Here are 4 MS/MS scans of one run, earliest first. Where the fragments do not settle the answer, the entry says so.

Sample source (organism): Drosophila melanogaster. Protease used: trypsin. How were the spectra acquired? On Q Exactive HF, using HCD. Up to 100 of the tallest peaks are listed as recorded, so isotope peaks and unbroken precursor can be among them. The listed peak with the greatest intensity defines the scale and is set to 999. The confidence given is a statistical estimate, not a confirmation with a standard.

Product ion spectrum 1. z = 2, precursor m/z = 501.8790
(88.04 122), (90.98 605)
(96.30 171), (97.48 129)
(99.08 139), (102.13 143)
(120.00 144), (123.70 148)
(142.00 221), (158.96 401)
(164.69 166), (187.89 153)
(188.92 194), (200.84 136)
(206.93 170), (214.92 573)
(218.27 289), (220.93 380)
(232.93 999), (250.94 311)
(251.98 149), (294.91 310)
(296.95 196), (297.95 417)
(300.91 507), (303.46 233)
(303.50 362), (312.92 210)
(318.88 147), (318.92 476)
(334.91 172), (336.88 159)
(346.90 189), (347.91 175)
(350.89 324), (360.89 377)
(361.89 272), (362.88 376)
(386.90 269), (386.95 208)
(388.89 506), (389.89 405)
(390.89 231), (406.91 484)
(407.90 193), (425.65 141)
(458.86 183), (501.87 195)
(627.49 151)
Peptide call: no reliable match

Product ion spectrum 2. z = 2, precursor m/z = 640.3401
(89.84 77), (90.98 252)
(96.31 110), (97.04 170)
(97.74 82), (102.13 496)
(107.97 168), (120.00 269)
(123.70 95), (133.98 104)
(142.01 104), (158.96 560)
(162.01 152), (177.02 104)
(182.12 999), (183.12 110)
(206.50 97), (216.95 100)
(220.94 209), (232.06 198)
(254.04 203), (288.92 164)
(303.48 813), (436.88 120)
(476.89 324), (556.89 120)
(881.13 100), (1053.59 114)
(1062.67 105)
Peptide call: unassigned

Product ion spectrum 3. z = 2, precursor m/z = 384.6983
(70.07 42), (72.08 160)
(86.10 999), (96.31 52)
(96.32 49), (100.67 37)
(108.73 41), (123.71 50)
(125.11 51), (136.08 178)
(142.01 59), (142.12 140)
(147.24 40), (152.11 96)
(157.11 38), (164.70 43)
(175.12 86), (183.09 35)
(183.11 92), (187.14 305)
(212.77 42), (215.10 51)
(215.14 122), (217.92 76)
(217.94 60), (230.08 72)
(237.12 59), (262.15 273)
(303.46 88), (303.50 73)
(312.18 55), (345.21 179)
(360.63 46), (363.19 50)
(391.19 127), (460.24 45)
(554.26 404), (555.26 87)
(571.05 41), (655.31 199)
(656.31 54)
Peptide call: no confident match

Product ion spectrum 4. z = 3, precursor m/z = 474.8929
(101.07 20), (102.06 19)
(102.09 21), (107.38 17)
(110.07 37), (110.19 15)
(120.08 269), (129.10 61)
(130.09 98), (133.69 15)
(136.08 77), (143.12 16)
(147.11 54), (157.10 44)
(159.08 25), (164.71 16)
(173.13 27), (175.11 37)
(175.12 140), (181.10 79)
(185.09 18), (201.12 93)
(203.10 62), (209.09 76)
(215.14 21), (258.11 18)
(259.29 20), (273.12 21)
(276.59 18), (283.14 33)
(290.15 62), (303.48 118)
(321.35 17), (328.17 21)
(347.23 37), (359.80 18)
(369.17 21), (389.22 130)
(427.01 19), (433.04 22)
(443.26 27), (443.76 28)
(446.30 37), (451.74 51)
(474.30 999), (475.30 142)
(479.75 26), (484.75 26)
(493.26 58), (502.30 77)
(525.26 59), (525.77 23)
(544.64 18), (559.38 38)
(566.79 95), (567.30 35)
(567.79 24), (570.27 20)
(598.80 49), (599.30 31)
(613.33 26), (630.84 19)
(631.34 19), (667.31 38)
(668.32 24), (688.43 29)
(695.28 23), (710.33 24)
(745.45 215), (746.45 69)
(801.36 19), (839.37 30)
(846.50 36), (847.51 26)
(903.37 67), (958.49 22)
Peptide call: EPFM(ox)RDELVDR
Estimated probability: 95%
Monoisotopic mass: 1421.6609 Da | Precursor mass error: -2.8 ppm | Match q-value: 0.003
Marked peaks: {"102.06": "a1", "120.08": "imm F", "175.12": "y1", "209.09": "b2-H2O", "273.12": "y2-NH3", "290.15": "y2", "389.22": "y3", "451.74": "y7 2+", "493.26": "y8-CH4SO 2+", "502.30": "y4", "525.26": "y8 2+", "566.79": "y9-CH4SO 2+", "567.30": "y9-CH4SO 2+ M+1", "567.79": "y9-CH4SO 2+ M+2", "598.80": "y9 2+", "599.30": "y9 2+ M+1", "613.33": "y5-H2O", "903.37": "b7-H2O"}